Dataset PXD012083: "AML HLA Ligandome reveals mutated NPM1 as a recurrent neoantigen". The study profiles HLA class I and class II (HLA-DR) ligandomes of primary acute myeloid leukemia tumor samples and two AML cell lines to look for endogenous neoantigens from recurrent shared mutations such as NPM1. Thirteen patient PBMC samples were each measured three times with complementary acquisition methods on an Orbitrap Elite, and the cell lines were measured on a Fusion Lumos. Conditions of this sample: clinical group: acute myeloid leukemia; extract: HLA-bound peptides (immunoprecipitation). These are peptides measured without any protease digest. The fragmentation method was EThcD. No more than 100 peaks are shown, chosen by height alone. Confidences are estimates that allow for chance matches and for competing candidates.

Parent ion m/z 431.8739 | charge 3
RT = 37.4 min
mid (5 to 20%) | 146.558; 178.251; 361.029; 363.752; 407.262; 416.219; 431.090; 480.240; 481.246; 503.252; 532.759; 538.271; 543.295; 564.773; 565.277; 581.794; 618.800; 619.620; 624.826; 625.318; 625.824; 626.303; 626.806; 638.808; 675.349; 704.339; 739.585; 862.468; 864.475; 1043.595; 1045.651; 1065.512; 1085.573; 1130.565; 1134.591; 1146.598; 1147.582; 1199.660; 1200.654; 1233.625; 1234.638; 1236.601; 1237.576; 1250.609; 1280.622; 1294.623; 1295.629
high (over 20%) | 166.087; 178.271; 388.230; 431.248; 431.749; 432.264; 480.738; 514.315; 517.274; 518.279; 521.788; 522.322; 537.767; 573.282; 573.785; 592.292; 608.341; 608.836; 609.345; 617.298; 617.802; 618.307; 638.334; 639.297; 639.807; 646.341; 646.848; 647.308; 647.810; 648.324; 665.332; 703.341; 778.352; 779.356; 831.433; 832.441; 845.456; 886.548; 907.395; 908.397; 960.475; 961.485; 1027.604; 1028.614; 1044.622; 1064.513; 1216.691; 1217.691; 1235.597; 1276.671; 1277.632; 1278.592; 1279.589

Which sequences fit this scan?
DVREEGKENAF, probability 99%

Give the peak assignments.
166.09,y1
665.33,y6
592.29,z5
778.35,z7
907.40,z8
581.79,z10^2
564.77,b10^2
388.23,c3
517.27,c4
703.34,c6
831.43,c7
416.22,c7^2
960.48,c8
480.74,c8^2
537.77,c9^2
573.28,c10^2
779.36,z7+H
908.40,z8+H
647.31,p^2
518.28,c4 M+1
538.27,c9^2 M+1
565.28,b10^2 M+1
573.79,c10^2 M+1
647.81,p^2 M+1
704.34,c6 M+1
832.44,c7 M+1
961.49,c8 M+1

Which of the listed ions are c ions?
c3, c4, c6, c7, c8, c9 and c10.

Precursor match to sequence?
The m/z should be 431.8738 in theory, so the error is +0.1 ppm.

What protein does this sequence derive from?
Transcription elongation factor SPT6 (SUPT6H, Q7KZ85), residues 1382 to 1392.